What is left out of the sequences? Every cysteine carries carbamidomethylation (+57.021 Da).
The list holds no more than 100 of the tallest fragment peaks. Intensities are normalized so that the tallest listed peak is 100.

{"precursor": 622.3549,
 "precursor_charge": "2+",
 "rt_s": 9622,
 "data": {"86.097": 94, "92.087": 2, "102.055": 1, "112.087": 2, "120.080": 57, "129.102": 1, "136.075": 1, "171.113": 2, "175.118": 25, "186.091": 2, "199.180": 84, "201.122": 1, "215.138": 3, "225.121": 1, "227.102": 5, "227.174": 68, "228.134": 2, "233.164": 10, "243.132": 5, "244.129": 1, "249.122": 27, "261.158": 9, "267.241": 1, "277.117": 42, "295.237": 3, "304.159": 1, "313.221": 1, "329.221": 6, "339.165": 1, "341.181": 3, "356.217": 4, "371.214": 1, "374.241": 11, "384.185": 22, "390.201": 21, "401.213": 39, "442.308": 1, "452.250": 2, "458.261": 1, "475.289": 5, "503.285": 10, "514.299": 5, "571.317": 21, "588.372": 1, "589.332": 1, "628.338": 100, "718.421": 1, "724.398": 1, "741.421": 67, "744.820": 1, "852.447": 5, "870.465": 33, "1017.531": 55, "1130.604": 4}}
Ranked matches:
- LLFELGGIPER - about even, 50%
- LIFELGGLPER - about even, 50%
Precursor neutral mass: 1242.695 Da
Ion assignments (best match):
628.338,y6
86.097,L/I immonium
199.180,a2
227.174,b2
741.421,y7
120.080,F immonium
1017.531,y9
277.117,internal-FE
401.213,y3
870.465,y8
249.122,internal-FE-CO
175.118,y1
384.185,y3-NH3
390.201,internal-LFE
571.317,y5
374.241,b3
503.285,b4
233.164,internal-LF-CO
261.158,internal-LF
852.447,y8-H2O
514.299,y4
243.132,internal-EL
227.102,internal-PE
475.289,a4
1130.604,y10
215.138,internal-EL-CO
228.134,internal-LGG
112.087,R-NH3 immonium
171.113,internal-LG
102.055,E immonium
225.121,internal-EL-H2O
371.214,y7++
304.159,y2
724.398,y7-NH3

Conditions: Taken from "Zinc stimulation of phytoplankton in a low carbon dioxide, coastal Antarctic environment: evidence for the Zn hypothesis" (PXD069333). Digest: trypsin. Data acquired on Orbitrap Fusion.